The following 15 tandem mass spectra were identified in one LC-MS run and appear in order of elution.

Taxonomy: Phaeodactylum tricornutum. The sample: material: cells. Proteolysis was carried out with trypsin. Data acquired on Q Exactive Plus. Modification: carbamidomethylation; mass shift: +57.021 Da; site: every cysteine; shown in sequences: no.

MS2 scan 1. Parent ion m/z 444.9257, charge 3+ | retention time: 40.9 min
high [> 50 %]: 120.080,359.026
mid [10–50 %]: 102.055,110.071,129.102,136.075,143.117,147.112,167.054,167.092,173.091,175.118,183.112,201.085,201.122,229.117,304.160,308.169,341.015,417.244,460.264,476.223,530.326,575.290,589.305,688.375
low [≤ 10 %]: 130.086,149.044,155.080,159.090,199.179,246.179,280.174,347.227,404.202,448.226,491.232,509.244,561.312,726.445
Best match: EVQHLPVLLER (99%)
Calculated mass: 1331.7561 Da | Protein: MHD domain-containing protein (PTTT1_LOCUS26029, A0A8J9S881) | Species: Phaeodactylum tricornutum | Measured neutral mass: 1331.755 Da | Stretches of unproven order: E1-V2, Q3-L5, P6-V7
Fragment annotation:
102.055 → a1+
110.071 → imm(H)
175.118 → y1+
201.122 → a2+
229.117 → b2+
304.160 → y2+
417.244 → y3+
476.223 → b4-H2O+
530.326 → y4+
589.305 → b5-H2O+
726.445 → y6+

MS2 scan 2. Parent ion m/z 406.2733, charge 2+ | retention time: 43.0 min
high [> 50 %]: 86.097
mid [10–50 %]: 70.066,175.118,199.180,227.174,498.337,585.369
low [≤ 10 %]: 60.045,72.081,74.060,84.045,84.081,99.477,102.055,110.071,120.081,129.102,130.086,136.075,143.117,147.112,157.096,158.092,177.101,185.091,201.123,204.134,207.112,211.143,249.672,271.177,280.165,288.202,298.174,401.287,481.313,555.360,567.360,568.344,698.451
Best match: LISPLLR (99%)
Calculated mass: 810.5327 Da | Protein: CRAL-TRIO domain-containing protein (PHATRDRAFT_44766, B7FVK1) | Species: Phaeodactylum tricornutum | Measured neutral mass: 810.532 Da | Stretches of unproven order: none
Fragment annotation:
60.045 → imm(S)
70.066 → imm(P)
86.097 → imm(L/I)
157.096 → internal SP-CO
158.092 → y1-NH3+
175.118 → y1+
185.091 → internal SP
199.180 → a2+
201.123 → internal IS
211.143 → internal PL
227.174 → b2+
249.672 → y4++
271.177 → y2-NH3+
280.165 → internal ISP-H2O
288.202 → y2+
298.174 → internal ISP
401.287 → y3+
481.313 → y4-NH3+
498.337 → y4+
567.360 → y5-H2O+
568.344 → y5-NH3+
585.369 → y5+
698.451 → y6+

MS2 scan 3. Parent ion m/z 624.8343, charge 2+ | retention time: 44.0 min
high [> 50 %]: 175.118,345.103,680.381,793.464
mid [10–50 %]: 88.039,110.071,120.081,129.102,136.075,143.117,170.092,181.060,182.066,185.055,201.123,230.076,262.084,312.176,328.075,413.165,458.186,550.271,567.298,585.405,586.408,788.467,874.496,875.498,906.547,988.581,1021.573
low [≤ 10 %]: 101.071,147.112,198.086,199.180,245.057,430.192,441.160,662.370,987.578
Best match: NM(ox)LSSDAILIR (90%)
Calculated mass: 1247.6544 Da | Protein: Cation-transporting P-type ATPase N-terminal domain-containing protein (PHATRDRAFT_23629, B7GCD8) | Species: Phaeodactylum tricornutum | Measured neutral mass: 1247.654 Da | Stretches of unproven order: N1-M2, S4-D6, A7-I10
Fragment annotation:
88.039 → imm(D)
175.118 → y1+
198.086 → b2-CH4SO+
245.057 → b2-NH3+
262.084 → b2+
585.405 → y5+
874.496 → y8+
987.578 → y9+

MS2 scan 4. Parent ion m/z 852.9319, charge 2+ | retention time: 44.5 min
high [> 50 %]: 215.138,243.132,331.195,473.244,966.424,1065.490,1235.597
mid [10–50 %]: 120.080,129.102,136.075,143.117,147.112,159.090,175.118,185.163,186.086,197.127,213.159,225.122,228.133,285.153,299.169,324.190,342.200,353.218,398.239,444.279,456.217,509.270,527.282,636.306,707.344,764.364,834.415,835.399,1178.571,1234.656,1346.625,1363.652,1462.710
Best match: EIVQGIVDSGAYPSNR (99%)
Calculated mass: 1703.8479 Da | Protein: NADH:flavin oxidoreductase/NADH oxidase N-terminal domain-containing protein (PHATRDRAFT_50914, B7FZJ4) | Species: Phaeodactylum tricornutum | Measured neutral mass: 1703.849 Da | Stretches of unproven order: E1-I2, D8-S9, P13-N15
Fragment annotation:
136.075 → imm(Y)
175.118 → y1+
185.163 → internal IV-CO
186.086 → internal QG
213.159 → internal IV
215.138 → a2+
225.122 → b2-H2O+
228.133 → internal VQ
243.132 → b2+
285.153 → internal VQG
299.169 → internal QGI
324.190 → b3-H2O+
342.200 → b3+
398.239 → internal IVQG
456.217 → y4-NH3+
473.244 → y4+
509.270 → b5-H2O+
527.282 → b5+
636.306 → y5+
707.344 → y6+
764.364 → y7+
966.424 → y9+
1065.490 → y10+
1178.571 → y11+
1235.597 → y12+
1346.625 → y13-NH3+
1363.652 → y13+
1462.710 → y14+

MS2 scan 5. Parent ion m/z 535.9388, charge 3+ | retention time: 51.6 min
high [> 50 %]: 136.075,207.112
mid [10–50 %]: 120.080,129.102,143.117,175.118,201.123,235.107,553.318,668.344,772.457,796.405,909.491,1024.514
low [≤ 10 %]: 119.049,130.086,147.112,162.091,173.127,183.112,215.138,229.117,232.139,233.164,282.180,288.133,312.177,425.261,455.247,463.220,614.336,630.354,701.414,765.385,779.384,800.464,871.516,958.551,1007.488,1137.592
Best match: YASFIDLQDQLHR (99%)
Calculated mass: 1604.7947 Da | Protein: phenylalanine--tRNA ligase (PHATRDRAFT_27709, B7G0G3) | Species: Phaeodactylum tricornutum | Measured neutral mass: 1604.795 Da | Stretches of unproven order: Y1-A2, S3-F4
Fragment annotation:
120.080 → imm(F)
136.075 → imm(Y)
175.118 → y1+
201.123 → internal ID-CO
207.112 → a2+
229.117 → internal ID
235.107 → b2+
312.177 → y2+
425.261 → y3+
455.247 → y7++
463.220 → internal SFID
553.318 → y4+
668.344 → y5+
779.384 → y6-NH3+
796.405 → y6+
909.491 → y7+
1007.488 → y8-NH3+
1024.514 → y8+
1137.592 → y9+

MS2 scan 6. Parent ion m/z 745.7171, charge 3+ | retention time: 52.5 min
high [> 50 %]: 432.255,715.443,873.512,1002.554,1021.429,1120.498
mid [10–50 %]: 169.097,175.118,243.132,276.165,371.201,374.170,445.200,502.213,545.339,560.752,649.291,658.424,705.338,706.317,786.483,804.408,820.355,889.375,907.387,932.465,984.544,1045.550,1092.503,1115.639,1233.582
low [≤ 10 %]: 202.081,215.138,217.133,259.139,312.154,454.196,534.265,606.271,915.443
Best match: RVDYDGNSNVIESAGILGVTR (99%)
Calculated mass: 2234.1291 Da | Protein: NAD(P)-binding domain-containing protein (PHATRDRAFT_26382, B7FVE3) | Species: Phaeodactylum tricornutum | Measured neutral mass: 2234.129 Da | Stretches of unproven order: R1-D3, G18-V19
Fragment annotation:
175.118 → y1+
202.081 → internal NS
215.138 → internal IE-CO
243.132 → internal IE
259.139 → y2-NH3+
276.165 → y2+
371.201 → b3+
432.255 → y4+
454.196 → b8++
502.213 → b9-H2O++
534.265 → b4+
545.339 → y5+
560.752 → b10++
649.291 → b5+
658.424 → y6+
706.317 → b6+
715.443 → y7+
786.483 → y8+
820.355 → b7+
873.512 → y9+
889.375 → b8-H2O+
907.387 → b8+
984.544 → y10-H2O+
1002.554 → y10+
1021.429 → b9+
1092.503 → a10+
1115.639 → y11+
1120.498 → b10+
1233.582 → b11+
Probably mixed in: APFEIQVVDEASGK (2+), giving b2+ 169.097, y6+ 606.271, y7+ 705.338, y8+ 804.408, y9+ 932.465, y10+ 1045.550

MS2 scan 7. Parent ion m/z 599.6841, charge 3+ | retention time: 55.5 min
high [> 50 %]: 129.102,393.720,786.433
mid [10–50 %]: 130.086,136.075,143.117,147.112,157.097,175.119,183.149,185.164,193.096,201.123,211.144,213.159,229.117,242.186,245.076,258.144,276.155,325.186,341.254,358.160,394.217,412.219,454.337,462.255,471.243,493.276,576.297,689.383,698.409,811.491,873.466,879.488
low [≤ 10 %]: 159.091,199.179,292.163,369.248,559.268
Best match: LKVILDELSPINSVEK (99%)
Calculated mass: 1796.0295 Da | Protein: NADH dehydrogenase subunit 9-ribosomal protein S14 fusion protein (nad9-rps14, A0A6G7IVZ7) | Species: Phaeodactylum tricornutum | Measured neutral mass: 1796.030 Da | Stretches of unproven order: L1-K2, L5-E7, S13-V14
Fragment annotation:
129.102 → y1-H2O+
130.086 → y1-NH3+
147.112 → y1+
183.149 → internal PI-CO
185.164 → internal VI-CO
201.123 → internal LS
211.144 → internal PI
213.159 → internal VI
229.117 → internal LD
242.186 → b2+
245.076 → internal DE
258.144 → y2-H2O+
276.155 → y2+
325.186 → internal PIN
341.254 → b3+
358.160 → internal LDE
393.720 → y7++
412.219 → internal SPIN
454.337 → b4+
462.255 → y4+
471.243 → internal ILDE
559.268 → y5-NH3+
576.297 → y5+
689.383 → y6+
786.433 → y7+
811.491 → b7+
873.466 → y8+

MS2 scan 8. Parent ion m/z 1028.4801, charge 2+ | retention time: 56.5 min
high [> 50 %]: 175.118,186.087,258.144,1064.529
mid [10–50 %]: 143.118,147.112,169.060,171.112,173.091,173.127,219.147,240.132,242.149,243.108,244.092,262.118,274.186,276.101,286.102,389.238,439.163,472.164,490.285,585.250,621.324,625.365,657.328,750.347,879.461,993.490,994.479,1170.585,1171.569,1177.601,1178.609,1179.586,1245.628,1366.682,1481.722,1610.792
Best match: GQFNEDSTLADGSLMTIEK (90%)
Calculated mass: 2054.9467 Da | Protein: Enoyl-[acyl-carrier-protein] reductase (NADH) (PTTT1_LOCUS28402, A0A8J9S8F9) | Species: Phaeodactylum tricornutum | Measured neutral mass: 2054.946 Da | Stretches of unproven order: G1-Q2, F3-T8, D11-L14, I17-E18
Fragment annotation:
147.112 → y1+
169.060 → b2-NH3+
186.087 → b2+
244.092 → internal NE
258.144 → y2-H2O+
262.118 → internal FN
389.238 → y3+
490.285 → y4+
621.324 → y5+
993.490 → y9+
1064.529 → y10+
1177.601 → y11+

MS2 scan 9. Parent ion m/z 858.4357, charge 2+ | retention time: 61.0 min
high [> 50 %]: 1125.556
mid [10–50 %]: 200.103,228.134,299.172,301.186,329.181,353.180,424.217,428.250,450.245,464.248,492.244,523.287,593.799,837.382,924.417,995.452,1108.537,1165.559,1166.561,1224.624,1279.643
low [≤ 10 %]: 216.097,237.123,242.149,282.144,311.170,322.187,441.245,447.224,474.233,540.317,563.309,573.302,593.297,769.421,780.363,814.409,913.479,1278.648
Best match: YTGGLVPDVYQQFTK (90%)
Calculated mass: 1714.8566 Da | Protein: Fructose-bisphosphatase (PTTT1_LOCUS241, A0A8J9SWP9) | Species: Phaeodactylum tricornutum | Measured neutral mass: 1714.857 Da | Stretches of unproven order: Y1-L5, P7-D8, Y10-Q11, Q12-K15
Fragment annotation:
216.097 → internal TGG
228.134 → internal GGL
237.123 → a2+
329.181 → internal TGGL
464.248 → a5+
474.233 → b5-H2O+
492.244 → b5+
523.287 → y4+
573.302 → b6-H2O+
814.409 → y6+
913.479 → y7+
1108.537 → y9-NH3+
1125.556 → y9+
1224.624 → y10+

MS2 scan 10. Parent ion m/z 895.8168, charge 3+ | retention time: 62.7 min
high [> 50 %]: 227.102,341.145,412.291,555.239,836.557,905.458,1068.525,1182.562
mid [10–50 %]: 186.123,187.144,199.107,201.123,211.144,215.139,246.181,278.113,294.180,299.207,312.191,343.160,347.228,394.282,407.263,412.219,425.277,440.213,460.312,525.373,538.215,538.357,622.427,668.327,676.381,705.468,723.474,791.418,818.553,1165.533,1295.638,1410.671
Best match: IGKLPITIPENVDINYNDSEITVK (99%)
Calculated mass: 2684.4273 Da | Protein: Large ribosomal subunit protein uL6c (rpl6, A0T0J3) | Species: Phaeodactylum tricornutum | Measured neutral mass: 2684.429 Da | Stretches of unproven order: I1-K3, P5-I6, P9-V12, S19-E20, V23-K24
Fragment annotation:
186.123 → internal GK
187.144 → internal IT-CO
199.107 → internal PE-CO
201.123 → internal TV
211.144 → internal LP
215.139 → internal IT
227.102 → internal PE
246.181 → y2+
278.113 → internal NY
294.180 → internal PIT-H2O
299.207 → b3+
312.191 → internal PIT
341.145 → internal PEN
343.160 → internal ENV
347.228 → y3+
394.282 → b4-H2O+
412.291 → b4+
425.277 → internal LPIT
440.213 → internal PENV
460.312 → y4+
555.239 → internal PENVD
622.427 → b6+
668.327 → internal PENVDI
676.381 → y6+
705.468 → b7-H2O+
723.474 → b7+
791.418 → y7+
818.553 → b8-H2O+
836.557 → b8+
905.458 → y8+
1068.525 → y9+
1165.533 → y10-NH3+
1182.562 → y10+
1295.638 → y11+
1410.671 → y12+

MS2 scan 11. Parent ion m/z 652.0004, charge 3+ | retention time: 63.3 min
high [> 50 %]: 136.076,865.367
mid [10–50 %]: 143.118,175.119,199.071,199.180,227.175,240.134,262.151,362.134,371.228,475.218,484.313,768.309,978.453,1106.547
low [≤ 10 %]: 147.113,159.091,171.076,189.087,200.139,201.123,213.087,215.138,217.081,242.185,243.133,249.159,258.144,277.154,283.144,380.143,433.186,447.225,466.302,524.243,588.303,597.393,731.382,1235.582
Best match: ESYLILEKLPDEFDSR (99%)
Calculated mass: 1952.9731 Da | Protein: AAA+ ATPase domain-containing protein (PHATRDRAFT_9090, B7FRC7) | Species: Phaeodactylum tricornutum | Measured neutral mass: 1952.979 Da | Stretches of unproven order: E1-S2, D11-E12, F13-D14
Fragment annotation:
136.076 → imm(Y)
175.119 → y1+
189.087 → a2+
199.071 → b2-H2O+
199.180 → internal LI-CO
213.087 → internal PD
215.138 → internal LE-CO
217.081 → b2+
227.175 → internal LI
240.134 → internal EK-H2O
242.185 → internal KL
243.133 → internal LE
249.159 → internal YL-CO
258.144 → internal EK
262.151 → y2+
277.154 → internal YL
362.134 → b3-H2O+
371.228 → internal LEK
380.143 → b3+
433.186 → y7++
475.218 → b4-H2O+
484.313 → internal ILEK
524.243 → y4+
588.303 → b5-H2O+
731.382 → y12++
768.309 → y6+
865.367 → y7+
978.453 → y8+
1106.547 → y9+
1235.582 → y10+

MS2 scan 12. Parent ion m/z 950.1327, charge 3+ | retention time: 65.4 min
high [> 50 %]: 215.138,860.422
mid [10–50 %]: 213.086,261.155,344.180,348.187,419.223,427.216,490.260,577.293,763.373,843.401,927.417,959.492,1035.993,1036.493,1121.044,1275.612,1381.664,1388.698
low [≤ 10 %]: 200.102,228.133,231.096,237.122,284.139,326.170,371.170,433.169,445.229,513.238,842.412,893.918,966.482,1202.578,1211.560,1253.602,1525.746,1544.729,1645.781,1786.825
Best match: TLETYGLNAVCTHLGCVVPWSAASNK (99%)
Calculated mass: 2847.3684 Da | Protein: plastoquinol--plastocyanin reductase (PHATR_13358, B5Y3C9) | Species: Phaeodactylum tricornutum | Measured neutral mass: 2847.376 Da | Stretches of unproven order: T1-L2, G6-L7, N8-V10, C11-T12, G15-V17, N25-K26
Fragment annotation:
213.086 → internal ET-H2O
215.138 → b2+
228.133 → internal LN
231.096 → internal ET
237.122 → y5-NH3++
261.155 → y2+
284.139 → internal PW
326.170 → b3-H2O+
344.180 → b3+
348.187 → y3+
371.170 → internal PWS
419.223 → y4+
427.216 → b4-H2O+
445.229 → b4+
490.260 → y5+
577.293 → y6+
763.373 → y7+
842.412 → y8-H2O+
843.401 → y8-NH3+
860.422 → y8+
893.918 → y16++
959.492 → y9+
1035.993 → y19++
1036.493 → y19++ iso1
1121.044 → y21++
1202.578 → y22++
1275.612 → y12+
1388.698 → y13+
1525.746 → y14+
1786.825 → y16+

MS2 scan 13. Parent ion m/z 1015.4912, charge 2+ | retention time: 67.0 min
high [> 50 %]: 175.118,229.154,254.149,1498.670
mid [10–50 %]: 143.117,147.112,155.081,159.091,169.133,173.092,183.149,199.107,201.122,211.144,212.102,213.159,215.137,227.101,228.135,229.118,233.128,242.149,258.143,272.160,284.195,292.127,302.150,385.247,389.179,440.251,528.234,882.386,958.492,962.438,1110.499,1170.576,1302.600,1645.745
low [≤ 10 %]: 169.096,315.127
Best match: ATVLFPYQLDQDDTFEK (90%)
Calculated mass: 2028.9680 Da | Protein: Uncharacterized protein (PTTT1_LOCUS49946, A0A8J9X9R7) | Species: Phaeodactylum tricornutum | Measured neutral mass: 2028.968 Da | Stretches of unproven order: A1-T2, P6-Q8, L9-D10, Q11-E16
Fragment annotation:
147.112 → y1+
155.081 → b2-H2O+
173.092 → b2+
254.149 → b3-H2O+
258.143 → y2-H2O+
272.160 → b3+
385.247 → b4+
389.179 → internal PYQ
882.386 → y7+
1110.499 → y9+
1498.670 → y12+
1645.745 → y13+

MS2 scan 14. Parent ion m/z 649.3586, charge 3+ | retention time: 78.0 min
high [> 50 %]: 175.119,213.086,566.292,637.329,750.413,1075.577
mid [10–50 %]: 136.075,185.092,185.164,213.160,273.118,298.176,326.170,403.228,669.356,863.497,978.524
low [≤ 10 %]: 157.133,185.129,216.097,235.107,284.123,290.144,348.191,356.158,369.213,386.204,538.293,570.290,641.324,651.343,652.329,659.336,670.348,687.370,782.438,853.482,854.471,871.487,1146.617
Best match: VITNSATLAPDILAYLDR (99%)
Calculated mass: 1945.0520 Da | Protein: Uncharacterized protein (PHATRDRAFT_45653, B7FYE8) | Species: Phaeodactylum tricornutum | Measured neutral mass: 1945.054 Da | Stretches of unproven order: V1-I2, T3-T7
Fragment annotation:
136.075 → imm(Y)
157.133 → internal LA-CO
175.119 → y1+
185.092 → internal PD-CO
185.129 → internal LA
185.164 → a2+
213.086 → internal PD
213.160 → b2+
216.097 → internal TN
235.107 → internal AY
273.118 → y2-NH3+
284.123 → internal APD
290.144 → y2+
326.170 → internal PDI
348.191 → internal LAY
386.204 → y3-NH3+
403.228 → y3+
538.293 → y9++
566.292 → y4+
637.329 → y5+
669.356 → b7-H2O+
687.370 → b7+
750.413 → y6+
782.438 → b8-H2O+
853.482 → b9-H2O+
863.497 → y7+
871.487 → b9+
978.524 → y8+
1075.577 → y9+
1146.617 → y10+

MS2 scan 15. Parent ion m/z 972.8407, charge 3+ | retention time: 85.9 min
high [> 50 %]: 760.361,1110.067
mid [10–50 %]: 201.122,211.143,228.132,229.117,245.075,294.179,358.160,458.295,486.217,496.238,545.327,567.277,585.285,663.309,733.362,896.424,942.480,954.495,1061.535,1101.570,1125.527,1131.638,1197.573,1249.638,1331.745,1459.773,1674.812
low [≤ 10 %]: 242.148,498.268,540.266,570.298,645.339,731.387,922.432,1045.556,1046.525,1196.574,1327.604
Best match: EDLVGAIPPVGFFDPLGFADKADSPTLK (90%)
Calculated mass: 2915.4957 Da | Protein: Uncharacterized protein (PTTT1_LOCUS39300, A0A8J9SEX7) | Species: Phaeodactylum tricornutum | Measured neutral mass: 2915.500 Da | Stretches of unproven order: E1-D2, V4-A6, P9-D14, P15-L16, G17-F18, A19-K21, A22-D23, P25-K28
Fragment annotation:
201.122 → internal DL-CO
211.143 → internal IP
228.132 → internal VGA
229.117 → internal DL
242.148 → internal GAI
245.075 → b2+
294.179 → internal PPV
358.160 → b3+
458.295 → y4+
496.238 → b5-H2O+
498.268 → internal PPVGF
545.327 → y5+
567.277 → b6-H2O+
585.285 → b6+
645.339 → internal PPVGFF
663.309 → internal PVGFFD
731.387 → y7+
1045.556 → y10+
1061.535 → y20++
1110.067 → y21++
1249.638 → y12+
1459.773 → y14+